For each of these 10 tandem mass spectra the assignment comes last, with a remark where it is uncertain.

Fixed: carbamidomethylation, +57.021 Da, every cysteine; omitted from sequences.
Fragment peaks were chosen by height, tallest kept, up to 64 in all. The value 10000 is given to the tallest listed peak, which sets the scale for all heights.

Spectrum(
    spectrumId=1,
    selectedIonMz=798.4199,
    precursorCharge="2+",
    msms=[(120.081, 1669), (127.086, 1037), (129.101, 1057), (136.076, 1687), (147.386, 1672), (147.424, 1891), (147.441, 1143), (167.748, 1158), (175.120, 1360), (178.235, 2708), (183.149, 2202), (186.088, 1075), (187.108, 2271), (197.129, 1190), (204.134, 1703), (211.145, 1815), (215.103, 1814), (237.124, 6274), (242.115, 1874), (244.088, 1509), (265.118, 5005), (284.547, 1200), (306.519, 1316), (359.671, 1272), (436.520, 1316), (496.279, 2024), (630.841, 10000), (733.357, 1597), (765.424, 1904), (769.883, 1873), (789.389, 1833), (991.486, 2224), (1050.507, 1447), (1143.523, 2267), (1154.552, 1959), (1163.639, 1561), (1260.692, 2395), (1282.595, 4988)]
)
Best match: unidentified

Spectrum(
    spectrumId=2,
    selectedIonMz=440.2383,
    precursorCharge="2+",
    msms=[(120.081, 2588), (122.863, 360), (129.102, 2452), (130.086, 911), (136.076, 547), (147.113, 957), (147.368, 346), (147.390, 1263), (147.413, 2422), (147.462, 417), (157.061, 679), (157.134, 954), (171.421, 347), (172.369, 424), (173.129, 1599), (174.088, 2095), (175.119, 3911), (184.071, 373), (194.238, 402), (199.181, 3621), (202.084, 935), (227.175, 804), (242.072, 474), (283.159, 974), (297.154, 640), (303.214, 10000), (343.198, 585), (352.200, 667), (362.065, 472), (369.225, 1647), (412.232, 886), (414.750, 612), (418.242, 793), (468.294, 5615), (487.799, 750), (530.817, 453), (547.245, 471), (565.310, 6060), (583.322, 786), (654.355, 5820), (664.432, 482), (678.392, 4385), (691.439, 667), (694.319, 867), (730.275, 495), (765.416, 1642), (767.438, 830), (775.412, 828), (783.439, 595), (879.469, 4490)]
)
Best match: not identified

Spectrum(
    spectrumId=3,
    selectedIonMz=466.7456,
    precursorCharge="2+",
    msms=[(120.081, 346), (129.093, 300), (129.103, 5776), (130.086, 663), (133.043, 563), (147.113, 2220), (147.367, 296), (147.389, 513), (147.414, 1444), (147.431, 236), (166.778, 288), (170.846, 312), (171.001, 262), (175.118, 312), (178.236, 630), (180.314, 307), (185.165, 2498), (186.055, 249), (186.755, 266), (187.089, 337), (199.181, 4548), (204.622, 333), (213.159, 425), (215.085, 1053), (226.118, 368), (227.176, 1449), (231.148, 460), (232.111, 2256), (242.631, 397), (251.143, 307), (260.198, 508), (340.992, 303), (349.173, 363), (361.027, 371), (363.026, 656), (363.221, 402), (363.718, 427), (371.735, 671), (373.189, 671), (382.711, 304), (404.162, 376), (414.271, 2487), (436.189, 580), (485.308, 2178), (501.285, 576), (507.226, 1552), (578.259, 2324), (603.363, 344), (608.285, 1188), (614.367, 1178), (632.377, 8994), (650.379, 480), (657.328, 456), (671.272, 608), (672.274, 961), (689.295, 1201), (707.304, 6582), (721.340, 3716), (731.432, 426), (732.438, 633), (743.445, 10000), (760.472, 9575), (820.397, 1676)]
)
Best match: none found

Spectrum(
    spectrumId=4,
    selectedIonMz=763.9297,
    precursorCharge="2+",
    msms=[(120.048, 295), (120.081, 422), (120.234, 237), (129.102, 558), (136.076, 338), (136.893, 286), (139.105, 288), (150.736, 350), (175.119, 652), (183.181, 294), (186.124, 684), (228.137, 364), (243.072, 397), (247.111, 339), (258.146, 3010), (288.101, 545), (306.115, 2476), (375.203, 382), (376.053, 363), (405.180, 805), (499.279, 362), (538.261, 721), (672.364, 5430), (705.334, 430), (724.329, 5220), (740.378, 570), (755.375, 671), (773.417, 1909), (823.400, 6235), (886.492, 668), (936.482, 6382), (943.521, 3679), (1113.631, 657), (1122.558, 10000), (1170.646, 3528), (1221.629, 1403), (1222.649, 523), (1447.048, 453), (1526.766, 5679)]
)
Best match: no reliable match

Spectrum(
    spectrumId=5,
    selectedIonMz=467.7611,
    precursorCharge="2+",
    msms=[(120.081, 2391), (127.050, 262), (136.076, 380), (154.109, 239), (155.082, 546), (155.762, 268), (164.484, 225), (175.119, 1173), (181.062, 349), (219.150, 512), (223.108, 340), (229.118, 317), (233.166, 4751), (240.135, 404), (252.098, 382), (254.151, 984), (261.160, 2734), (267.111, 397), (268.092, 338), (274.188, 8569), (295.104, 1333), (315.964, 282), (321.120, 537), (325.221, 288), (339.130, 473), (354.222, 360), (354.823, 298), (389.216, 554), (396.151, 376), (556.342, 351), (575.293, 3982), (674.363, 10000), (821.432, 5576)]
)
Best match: IFVWDVR
ID confidence: 0.95
Other contenders: none
Modifications: none
Elemental formula: C46H67N11O10
Bonds covered: 6 of 6
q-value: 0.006
Peaks accounted for: 120.081 immonium F | 175.119 y(1) | 233.166 a(2) | 261.160 b(2) | 274.188 y(2) | 389.216 y(3) | 575.293 y(4) | 674.363 y(5) | 821.432 y(6)

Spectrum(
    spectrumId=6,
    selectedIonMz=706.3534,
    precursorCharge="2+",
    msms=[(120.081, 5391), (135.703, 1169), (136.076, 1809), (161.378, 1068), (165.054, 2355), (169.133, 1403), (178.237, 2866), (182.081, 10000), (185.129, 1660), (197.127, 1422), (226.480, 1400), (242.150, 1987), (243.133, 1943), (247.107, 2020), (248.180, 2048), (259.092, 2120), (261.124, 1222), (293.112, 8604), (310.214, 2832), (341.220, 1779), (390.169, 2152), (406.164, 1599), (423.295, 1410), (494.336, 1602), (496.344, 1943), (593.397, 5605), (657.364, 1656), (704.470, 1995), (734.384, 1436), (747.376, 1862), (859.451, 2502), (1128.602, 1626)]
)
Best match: IAGLVEEFLEEY
ID confidence: 0.75
Other contenders: something else (0.25)
Peaks accounted for: 120.081 immonium F | 136.076 immonium Y | 182.081 y(1) | 185.129 b(2) | 242.150 b(3) | 293.112 y(2)-H2O | 341.220 int. AGLV | 406.164 int. EEF | 859.451 b(8)

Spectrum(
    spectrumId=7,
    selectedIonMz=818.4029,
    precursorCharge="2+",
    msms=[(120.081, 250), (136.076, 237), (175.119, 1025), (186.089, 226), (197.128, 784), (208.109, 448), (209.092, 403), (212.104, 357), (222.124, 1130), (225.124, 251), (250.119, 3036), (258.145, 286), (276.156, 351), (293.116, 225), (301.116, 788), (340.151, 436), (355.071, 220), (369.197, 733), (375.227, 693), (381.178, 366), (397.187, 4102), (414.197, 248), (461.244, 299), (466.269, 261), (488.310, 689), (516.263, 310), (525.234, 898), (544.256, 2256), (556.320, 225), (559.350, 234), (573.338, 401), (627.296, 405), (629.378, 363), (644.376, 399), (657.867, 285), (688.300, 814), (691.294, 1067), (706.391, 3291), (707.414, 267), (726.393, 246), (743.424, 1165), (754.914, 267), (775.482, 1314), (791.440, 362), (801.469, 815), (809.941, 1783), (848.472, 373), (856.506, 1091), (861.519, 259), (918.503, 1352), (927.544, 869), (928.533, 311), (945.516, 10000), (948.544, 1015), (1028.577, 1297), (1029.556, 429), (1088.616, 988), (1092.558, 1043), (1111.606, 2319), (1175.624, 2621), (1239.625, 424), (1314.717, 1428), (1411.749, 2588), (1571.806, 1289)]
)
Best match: not identified

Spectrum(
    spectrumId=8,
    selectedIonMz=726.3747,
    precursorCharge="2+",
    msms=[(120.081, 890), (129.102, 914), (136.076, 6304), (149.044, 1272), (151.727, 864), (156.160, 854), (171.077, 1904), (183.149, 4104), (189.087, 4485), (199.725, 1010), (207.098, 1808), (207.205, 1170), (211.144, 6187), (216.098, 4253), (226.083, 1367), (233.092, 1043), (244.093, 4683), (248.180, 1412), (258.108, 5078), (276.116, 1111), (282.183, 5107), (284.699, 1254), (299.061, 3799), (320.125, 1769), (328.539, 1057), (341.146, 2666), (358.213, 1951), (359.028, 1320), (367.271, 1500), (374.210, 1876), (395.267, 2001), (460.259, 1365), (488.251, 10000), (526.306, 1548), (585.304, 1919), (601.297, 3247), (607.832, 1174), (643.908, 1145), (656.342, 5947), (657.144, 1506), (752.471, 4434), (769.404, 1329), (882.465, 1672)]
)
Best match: unknown

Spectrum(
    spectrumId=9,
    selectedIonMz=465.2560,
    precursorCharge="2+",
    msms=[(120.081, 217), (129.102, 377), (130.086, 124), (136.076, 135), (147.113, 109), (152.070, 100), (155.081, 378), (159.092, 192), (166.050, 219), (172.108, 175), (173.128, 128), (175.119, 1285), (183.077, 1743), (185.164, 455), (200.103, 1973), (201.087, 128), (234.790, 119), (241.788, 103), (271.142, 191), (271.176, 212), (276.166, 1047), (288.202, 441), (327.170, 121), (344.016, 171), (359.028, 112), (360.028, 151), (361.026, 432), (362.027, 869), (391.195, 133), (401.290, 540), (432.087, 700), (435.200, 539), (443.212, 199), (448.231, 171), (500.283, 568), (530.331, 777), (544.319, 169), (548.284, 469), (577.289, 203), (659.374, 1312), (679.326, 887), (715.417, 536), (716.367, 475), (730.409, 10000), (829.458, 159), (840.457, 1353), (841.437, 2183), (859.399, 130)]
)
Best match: AQAEELLR
ID confidence: 0.95
Other contenders: none
Modifications: none
Elemental formula: C39H68N12O14
Bonds covered: 6 of 7
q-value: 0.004
Peaks accounted for: 172.108 a(2) | 175.119 y(1) | 183.077 b(2)-NH3 | 200.103 b(2) | 201.087 int. AE | 271.142 b(3) | 271.176 y(2)-NH3 | 288.202 y(2) | 401.290 y(3) | 443.212 int. AEEL | 530.331 y(4) | 659.374 y(5) | 730.409 y(6) | 840.457 y(7)-H2O | 841.437 y(7)-NH3

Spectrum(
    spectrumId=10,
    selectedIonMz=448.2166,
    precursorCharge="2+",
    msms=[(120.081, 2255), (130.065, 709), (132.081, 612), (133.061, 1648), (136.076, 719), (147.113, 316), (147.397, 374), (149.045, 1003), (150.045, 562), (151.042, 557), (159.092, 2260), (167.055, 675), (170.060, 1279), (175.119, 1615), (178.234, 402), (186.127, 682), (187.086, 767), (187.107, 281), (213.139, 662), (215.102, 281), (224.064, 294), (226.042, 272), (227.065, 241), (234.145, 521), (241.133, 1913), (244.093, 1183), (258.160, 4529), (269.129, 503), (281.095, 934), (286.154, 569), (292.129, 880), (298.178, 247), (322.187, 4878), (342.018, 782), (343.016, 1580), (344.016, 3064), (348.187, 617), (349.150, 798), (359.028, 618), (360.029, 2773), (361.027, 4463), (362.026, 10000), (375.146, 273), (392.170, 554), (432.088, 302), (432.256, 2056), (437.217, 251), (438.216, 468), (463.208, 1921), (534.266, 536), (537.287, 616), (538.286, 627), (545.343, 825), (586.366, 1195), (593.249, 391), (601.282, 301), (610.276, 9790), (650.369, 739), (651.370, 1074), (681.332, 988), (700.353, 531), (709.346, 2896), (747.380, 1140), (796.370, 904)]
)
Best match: WVFAGCR
ID confidence: 0.95
Other contenders: none
Modifications: only the fixed ones
Elemental formula: C41H58N12O9S
Bonds covered: 5 of 6
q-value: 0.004
Peaks accounted for: 120.081 immonium F | 159.092 immonium W | 175.119 y(1) | 258.160 a(2) | 286.154 b(2) | 375.146 y(3)-NH3 | 392.170 y(3) | 463.208 y(4) | 593.249 y(5)-NH3 | 610.276 y(5) | 709.346 y(6)

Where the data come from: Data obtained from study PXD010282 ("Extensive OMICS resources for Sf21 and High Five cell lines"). Organisms in this study: Spodoptera frugiperda and Trichoplusia ni. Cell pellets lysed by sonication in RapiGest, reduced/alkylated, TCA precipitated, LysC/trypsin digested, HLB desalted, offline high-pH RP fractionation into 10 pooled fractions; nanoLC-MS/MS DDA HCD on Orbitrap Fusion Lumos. The proteins had been digested by trypsin. Where isotope peaks gave a fragment's charge, it was converted to its singly charged m/z.